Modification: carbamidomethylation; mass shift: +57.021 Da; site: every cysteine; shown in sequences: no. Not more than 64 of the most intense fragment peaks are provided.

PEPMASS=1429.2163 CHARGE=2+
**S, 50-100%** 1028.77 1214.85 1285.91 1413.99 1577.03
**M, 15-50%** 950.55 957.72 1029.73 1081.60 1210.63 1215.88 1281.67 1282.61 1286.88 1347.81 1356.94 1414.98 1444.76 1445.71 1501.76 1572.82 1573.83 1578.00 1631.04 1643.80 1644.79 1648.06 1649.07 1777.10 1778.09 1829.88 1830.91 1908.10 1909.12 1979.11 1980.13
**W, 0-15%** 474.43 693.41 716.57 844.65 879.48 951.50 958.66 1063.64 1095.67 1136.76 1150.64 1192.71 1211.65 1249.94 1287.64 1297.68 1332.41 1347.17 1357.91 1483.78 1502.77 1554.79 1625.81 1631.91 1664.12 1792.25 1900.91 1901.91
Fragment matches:
474.43	y4
716.57	y6
844.65	y7
957.72	y8
1028.77	y9
1214.85	y10
1285.91	y11
1356.94	y12
1413.99	y13
1577.03	y14
1648.06	y15
1777.10	y16
1908.10	y17
1979.11	y18
693.41	b6
879.48	b7
950.55	b8
1081.60	b9
1210.63	b10
1281.67	b11
1444.76	b12
1501.76	b13
1572.82	b14
1643.80	b15
1829.88	b16
1900.91	b17
1631.04	y15-NH3
1063.64	b9-H2O
1192.71	b10-H2O
1483.78	b13-H2O
1554.79	b14-H2O
1625.81	b15-H2O
951.50	b8 isotope
958.66	y8 isotope
1029.73	y9 isotope
1211.65	b10 isotope
1215.88	y10 isotope
1282.61	b11 isotope
1286.88	y11 isotope
1357.91	y12 isotope
1414.98	y13 isotope
1445.71	b12 isotope
1502.77	b13 isotope
1573.83	b14 isotope
1578.00	y14 isotope
1631.91	y15-NH3 isotope
1644.79	b15 isotope
1649.07	y15 isotope
1778.09	y16 isotope
1830.91	b16 isotope
1901.91	b17 isotope
1909.12	y17 isotope
1980.13	y18 isotope
Candidate peptides:
#1 FGEMEVWAMEAYGAAWALQELLTIK (strong, 90%)
Elemental formula: C133H197N29O37S2
Calculated monoisotopic mass: 2856.3867 Da
Mass error: +11.0 ppm
Intensity explained: 93%
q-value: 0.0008
Protein match: DNA-directed RNA polymerase subunit beta (rpoB, U1GE03)
Residues: 1054-1078
Precursor neutral mass: 2856.418 Da
Residues the ladder does not order: F1-V6, E20-L21, L22-K25

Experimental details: The sample was prepared from Cutibacterium granulosum DSM 20700. Cleaved with trypsin. Run on Orbitrap Fusion Lumos, fragmented with CID. Low-resolution MS/MS; allow 0.5 m/z on fragment masses.